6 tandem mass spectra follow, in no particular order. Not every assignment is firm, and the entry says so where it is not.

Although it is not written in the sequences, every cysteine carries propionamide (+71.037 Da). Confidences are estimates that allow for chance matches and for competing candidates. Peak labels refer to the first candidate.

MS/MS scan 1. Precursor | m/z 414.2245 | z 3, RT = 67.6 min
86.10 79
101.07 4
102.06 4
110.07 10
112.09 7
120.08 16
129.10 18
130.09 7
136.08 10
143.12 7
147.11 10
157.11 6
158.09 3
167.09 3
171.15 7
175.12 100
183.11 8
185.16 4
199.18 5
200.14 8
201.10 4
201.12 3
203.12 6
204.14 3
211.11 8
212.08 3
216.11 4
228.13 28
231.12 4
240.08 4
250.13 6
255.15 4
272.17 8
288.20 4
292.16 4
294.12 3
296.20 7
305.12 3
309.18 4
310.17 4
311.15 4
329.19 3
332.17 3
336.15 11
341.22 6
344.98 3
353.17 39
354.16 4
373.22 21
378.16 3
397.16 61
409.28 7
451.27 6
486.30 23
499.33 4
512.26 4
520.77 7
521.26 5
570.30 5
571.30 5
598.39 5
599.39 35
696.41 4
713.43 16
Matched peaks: -
Possible sequences: no confident match
Neutral mass: 1239.652 Da

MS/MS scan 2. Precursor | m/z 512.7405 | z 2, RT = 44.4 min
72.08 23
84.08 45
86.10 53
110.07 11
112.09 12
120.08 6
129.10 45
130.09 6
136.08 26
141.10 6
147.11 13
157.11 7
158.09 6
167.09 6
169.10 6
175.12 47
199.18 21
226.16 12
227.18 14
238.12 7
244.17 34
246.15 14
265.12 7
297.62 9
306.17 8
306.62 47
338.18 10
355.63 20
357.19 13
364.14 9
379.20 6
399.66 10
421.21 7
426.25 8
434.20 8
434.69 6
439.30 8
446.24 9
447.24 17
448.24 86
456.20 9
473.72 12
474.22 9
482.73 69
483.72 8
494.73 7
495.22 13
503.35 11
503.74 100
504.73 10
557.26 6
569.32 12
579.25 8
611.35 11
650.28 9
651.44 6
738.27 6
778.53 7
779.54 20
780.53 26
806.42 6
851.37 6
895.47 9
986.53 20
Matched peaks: imm. L/I at 86.10, imm. R-17 at 112.09, y1-18 at 157.11, y1-17 at 158.09, y1 at 175.12, a2 at 199.18, b2 at 227.18, y2 at 246.15, y6-17^2 at 355.63, y3-18 at 357.19, y6^2 at 364.14, y7^2 at 399.66, y4 at 446.24, y8^2 at 456.20, parent-18^2 at 503.74, y5-17 at 557.26, b5 at 579.25, b6 at 650.28
Possible sequences:
  LLADQAEAR, carrying a calcium ion in place of two protons (+37.947 Da) at an undetermined site, 0.90
Neutral mass: 1023.466 Da

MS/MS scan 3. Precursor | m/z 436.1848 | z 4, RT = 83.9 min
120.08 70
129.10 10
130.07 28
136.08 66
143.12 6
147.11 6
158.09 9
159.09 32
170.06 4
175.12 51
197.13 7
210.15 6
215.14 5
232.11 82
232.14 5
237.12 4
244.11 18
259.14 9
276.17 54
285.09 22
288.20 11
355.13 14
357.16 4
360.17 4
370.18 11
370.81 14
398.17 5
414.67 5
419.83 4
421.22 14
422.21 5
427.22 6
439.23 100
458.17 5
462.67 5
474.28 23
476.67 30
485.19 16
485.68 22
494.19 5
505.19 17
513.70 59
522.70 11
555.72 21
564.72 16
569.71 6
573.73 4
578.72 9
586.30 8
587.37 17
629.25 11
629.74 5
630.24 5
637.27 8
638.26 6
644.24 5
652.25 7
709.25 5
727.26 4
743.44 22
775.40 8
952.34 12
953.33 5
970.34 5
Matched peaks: imm. F at 120.08, imm. Y at 136.08, y1-17 at 158.09, imm. W at 159.09, y1 at 175.12, y2-17 at 259.14, y2 at 276.17, y3-18 at 421.22, y3-17 at 422.21, y3 at 439.23, y4 at 586.30, b6-18 at 709.25, b6 at 727.26, b8-18 at 952.34, b8-17 at 953.33, b8 at 970.34
Possible sequences:
  ELAPYDENWFYTR and a calcium ion in place of two protons (+37.947 Da), position not fixed by the fragments, 0.90
Neutral mass: 1740.710 Da

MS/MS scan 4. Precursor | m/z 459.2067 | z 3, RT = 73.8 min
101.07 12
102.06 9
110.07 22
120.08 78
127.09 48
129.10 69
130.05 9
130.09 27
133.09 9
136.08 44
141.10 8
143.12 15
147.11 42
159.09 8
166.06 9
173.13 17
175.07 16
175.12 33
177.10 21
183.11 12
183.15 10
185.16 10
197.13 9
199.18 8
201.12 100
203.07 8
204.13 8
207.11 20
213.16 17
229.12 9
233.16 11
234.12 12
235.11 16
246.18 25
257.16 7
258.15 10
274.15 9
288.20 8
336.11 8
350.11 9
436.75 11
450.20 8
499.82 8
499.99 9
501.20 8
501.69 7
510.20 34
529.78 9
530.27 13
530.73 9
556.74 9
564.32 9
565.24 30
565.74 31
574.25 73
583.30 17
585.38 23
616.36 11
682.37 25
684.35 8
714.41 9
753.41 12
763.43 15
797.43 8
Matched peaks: imm. Q at 101.07, imm. E at 102.06, imm. F at 120.08, y1-18 at 129.10, y1-17 at 130.09, y1 at 147.11, a2 at 201.12, b2 at 229.12, y2-18 at 257.16, y2-17 at 258.15, y9^2 at 530.73, y10-18^2 at 565.24, y10-18^2+i at 565.74, y10^2 at 574.25
Possible sequences:
  DLSSEELAAFQK, carrying a calcium ion in place of two protons (+37.947 Da) at an undetermined site, 0.40
Neutral mass: 1374.598 Da

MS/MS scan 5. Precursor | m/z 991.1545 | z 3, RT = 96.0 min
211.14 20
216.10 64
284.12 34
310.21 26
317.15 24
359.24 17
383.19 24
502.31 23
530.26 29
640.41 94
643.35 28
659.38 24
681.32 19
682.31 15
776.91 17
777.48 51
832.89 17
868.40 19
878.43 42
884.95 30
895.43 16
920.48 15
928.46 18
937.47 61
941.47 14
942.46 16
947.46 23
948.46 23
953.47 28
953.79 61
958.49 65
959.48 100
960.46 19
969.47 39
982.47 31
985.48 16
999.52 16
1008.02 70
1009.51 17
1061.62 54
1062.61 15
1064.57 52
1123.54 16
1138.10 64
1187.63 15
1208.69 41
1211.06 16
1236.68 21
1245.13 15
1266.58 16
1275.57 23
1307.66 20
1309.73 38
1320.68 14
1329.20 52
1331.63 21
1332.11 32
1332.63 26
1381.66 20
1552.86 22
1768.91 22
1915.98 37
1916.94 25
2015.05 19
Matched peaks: b2 at 211.14, b3 at 310.21, y5 at 659.38, y14^2 at 868.40, parent-17^3 at 985.48, y9 at 1123.54, a12 at 1208.69, b12 at 1236.68, y22-17^2 at 1266.58, y11 at 1307.66, y23^2 at 1331.63
Possible sequences:
  IPVIENLGATLDQFDAIDFSDNEIRK with a potassium ion in place of a proton (+37.956 Da) (unlocalised), 0.40
Neutral mass: 2970.442 Da

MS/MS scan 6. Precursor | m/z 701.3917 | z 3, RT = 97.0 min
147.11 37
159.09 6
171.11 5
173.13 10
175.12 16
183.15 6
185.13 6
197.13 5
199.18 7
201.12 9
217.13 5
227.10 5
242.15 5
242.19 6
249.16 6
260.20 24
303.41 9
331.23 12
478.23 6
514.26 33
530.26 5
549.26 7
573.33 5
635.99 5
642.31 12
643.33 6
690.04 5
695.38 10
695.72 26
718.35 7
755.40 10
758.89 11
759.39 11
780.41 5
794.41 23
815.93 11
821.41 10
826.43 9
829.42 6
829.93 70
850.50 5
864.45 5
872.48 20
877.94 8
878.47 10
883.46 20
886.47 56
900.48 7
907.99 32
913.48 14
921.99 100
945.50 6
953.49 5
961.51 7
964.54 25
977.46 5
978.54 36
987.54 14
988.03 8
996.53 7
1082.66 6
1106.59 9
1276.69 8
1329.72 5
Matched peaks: y1 at 147.11, int. GL at 171.11, int. LA at 185.13, int. QL at 242.15, y2-18 at 242.19, y2 at 260.20, y3 at 331.23, b4 at 514.26, parent-18^3 at 695.38, parent-17^3 at 695.72, b6 at 755.40, b13^2 at 758.89, b13^2+i at 759.39, b14^2 at 794.41, b15-17^2 at 821.41, b15^2 at 829.93, y8 at 850.50, b8 at 883.46, b16^2 at 886.47, y17-18^2 at 907.99, b17-17^2 at 913.48, b17^2 at 921.99, b18^2 at 978.54, b10-18 at 1106.59
Possible sequences:
  RLEDQLAGLQQELAALALK and a sodium ion in place of a proton (+21.982 Da), position not fixed by the fragments, 0.90
Neutral mass: 2101.153 Da

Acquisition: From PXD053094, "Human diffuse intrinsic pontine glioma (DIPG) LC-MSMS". Organism(s): Homo sapiens. The sample: material: anti-Flag immunoprecipitate from whole-cell lysate; extract: Flag affinity pull-down, SDS-PAGE gel bands. Proteolytic enzyme: trypsin. These are HCD spectra acquired on Q Exactive HF.